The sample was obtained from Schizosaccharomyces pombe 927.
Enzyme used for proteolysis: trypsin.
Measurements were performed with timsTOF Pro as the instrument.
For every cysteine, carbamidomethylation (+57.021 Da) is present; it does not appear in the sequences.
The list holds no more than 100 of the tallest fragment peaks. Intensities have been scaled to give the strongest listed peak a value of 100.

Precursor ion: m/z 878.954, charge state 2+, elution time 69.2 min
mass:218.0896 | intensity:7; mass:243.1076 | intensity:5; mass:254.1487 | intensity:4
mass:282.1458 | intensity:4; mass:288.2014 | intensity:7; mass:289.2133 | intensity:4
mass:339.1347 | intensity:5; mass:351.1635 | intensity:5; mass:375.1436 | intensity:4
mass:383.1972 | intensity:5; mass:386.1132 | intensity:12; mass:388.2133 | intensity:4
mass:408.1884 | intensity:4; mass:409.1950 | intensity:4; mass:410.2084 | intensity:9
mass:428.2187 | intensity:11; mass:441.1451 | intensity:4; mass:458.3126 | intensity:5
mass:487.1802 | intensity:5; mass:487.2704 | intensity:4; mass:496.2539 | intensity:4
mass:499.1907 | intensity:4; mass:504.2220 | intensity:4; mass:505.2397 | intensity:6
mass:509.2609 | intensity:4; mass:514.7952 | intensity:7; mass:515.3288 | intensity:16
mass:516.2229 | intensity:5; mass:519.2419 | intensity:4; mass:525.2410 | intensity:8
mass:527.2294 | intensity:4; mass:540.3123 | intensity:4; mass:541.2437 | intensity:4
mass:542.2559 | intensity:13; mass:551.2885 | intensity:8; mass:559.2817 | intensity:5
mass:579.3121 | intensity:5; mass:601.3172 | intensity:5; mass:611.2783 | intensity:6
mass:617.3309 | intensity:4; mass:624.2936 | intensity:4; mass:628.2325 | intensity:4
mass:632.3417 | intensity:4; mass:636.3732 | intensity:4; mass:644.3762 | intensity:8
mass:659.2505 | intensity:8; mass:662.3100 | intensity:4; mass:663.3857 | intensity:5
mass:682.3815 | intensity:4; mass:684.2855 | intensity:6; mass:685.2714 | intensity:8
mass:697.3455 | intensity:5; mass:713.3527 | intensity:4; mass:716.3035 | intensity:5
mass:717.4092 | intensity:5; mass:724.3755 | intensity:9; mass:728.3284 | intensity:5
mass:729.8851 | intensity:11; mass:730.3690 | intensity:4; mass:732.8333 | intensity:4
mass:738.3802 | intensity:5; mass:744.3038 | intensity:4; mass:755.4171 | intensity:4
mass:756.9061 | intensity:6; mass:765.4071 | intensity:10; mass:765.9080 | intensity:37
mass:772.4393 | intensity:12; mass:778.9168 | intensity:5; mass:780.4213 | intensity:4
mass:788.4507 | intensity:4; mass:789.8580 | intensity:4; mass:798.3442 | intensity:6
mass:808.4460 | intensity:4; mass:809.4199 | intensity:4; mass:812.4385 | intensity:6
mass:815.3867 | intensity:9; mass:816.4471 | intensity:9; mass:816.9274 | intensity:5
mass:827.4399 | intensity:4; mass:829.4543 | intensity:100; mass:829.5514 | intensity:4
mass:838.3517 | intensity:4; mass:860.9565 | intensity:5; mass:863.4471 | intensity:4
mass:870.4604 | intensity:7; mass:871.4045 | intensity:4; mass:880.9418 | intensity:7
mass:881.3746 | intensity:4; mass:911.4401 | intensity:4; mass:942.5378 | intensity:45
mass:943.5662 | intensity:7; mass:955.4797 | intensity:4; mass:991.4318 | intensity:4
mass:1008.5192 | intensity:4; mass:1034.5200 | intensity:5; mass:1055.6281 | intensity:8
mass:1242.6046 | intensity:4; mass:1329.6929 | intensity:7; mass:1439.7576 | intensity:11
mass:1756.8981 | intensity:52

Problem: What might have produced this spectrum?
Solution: EAVQNCLLGQEGAVIR (confidence 0.99)

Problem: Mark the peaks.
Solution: {"y2": 288.20, "y4": 458.31, "y5": 515.33, "y6": 644.38, "y7": 772.44, "y8": 829.45, "y9": 942.54, "y10": 1055.63, "y12": 1329.69, "y14^2": 778.92, "b4": 428.22, "b5": 542.26, "b7": 815.39, "y7-NH3": 755.42, "y8-NH3": 812.44, "y13-H2O": 1439.76, "b3-H2O": 282.15, "b4-H2O": 410.21, "b6-H2O": 684.29, "b6-NH3": 685.27, "b7-NH3": 798.34, "b8-NH3": 911.44, "precursor": 1756.90, "QNCL internal": 516.22}